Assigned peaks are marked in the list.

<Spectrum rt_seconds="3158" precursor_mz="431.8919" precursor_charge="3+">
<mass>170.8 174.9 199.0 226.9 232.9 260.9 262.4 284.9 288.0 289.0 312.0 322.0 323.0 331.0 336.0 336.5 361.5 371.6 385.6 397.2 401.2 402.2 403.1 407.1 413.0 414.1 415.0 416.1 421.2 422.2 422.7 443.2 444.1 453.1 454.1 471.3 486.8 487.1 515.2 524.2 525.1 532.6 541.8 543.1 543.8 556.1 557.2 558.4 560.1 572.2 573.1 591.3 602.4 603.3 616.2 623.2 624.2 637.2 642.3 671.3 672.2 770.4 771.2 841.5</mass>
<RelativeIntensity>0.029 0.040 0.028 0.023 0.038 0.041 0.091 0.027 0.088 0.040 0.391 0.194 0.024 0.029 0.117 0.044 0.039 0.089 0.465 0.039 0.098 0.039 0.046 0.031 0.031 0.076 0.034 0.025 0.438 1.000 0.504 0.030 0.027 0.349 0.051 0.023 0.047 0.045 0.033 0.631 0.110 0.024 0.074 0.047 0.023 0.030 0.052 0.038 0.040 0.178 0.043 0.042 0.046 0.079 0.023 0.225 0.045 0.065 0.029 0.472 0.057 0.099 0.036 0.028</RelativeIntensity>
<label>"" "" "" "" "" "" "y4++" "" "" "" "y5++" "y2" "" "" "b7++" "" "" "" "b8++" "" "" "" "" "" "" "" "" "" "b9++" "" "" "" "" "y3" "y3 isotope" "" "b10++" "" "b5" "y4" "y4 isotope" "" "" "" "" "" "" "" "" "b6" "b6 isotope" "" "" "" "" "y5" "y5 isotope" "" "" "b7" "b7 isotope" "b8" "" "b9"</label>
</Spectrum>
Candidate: KDEAAGVVAMFR
Reliability: 0.99
Could also be: none found
Molecular formula: C56H92N16O17S
Calculated mass: 1292.6547 Da
Error: -0.6 ppm
Intensity explained: 55%
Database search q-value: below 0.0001
Precursor neutral mass: 1292.654 Da
Stretches of unproven order: K1-A5, F11-R12

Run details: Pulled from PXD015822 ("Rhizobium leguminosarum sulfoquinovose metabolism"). The specimen is from Rhizobium cf. leguminosarum. The study examines how Rhizobium leguminosarum metabolises sulfoquinovose by comparing whole-cell proteomes of cultures grown with and without sulfoquinovose. Five biological replicates per growth condition were analysed by label-free quantification. Whole-cell lysates in SDS buffer, acetone precipitation, urea/thiourea resuspension, TCEP reduction, chloroacetamide alkylation, overnight trypsin digestion, C18 StageTip cleanup; label-free DDA on LTQ Orbitrap Elite. Experimental condition: material: whole cell lysate; treatment: sulfoquinovose. Protein cleavage by trypsin. Recorded with CID fragmentation (instrument: LTQ Orbitrap Elite). Expect fragment mass errors of up to 0.5 m/z.